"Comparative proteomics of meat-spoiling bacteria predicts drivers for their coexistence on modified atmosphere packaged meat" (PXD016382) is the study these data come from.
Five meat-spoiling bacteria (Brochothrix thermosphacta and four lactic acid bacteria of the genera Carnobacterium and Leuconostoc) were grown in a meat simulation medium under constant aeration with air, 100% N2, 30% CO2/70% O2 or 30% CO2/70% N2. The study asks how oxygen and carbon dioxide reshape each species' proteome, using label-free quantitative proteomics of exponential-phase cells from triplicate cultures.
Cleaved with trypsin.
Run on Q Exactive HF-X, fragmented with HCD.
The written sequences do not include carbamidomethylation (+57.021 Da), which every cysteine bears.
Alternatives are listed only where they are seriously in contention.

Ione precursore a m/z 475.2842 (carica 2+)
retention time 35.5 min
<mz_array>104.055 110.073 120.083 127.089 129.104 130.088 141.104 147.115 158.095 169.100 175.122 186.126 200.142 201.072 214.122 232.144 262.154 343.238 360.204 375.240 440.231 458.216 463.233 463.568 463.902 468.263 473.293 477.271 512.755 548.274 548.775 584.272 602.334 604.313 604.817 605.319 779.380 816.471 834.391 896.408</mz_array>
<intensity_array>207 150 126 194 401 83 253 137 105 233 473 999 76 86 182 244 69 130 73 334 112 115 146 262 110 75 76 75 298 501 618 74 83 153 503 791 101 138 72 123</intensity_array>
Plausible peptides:
- NELHIPVK: probable, 90%
Mods: none; Molecular formula: C43H72N12O12; Monoisotopic mass: 948.5393 Da; Matched intensity: 6%; Bond coverage: 2 of 7; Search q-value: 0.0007; From protein: Signal recognition particle receptor FtsY (ftsY, A0A4R9CH62); Position in protein: 292-299; Organism: Carnobacterium divergens
Fragment matches: 110.073 -> immonium H | 147.115 -> y_1 | 343.238 -> y_3 | 130.088 -> y_1-NH3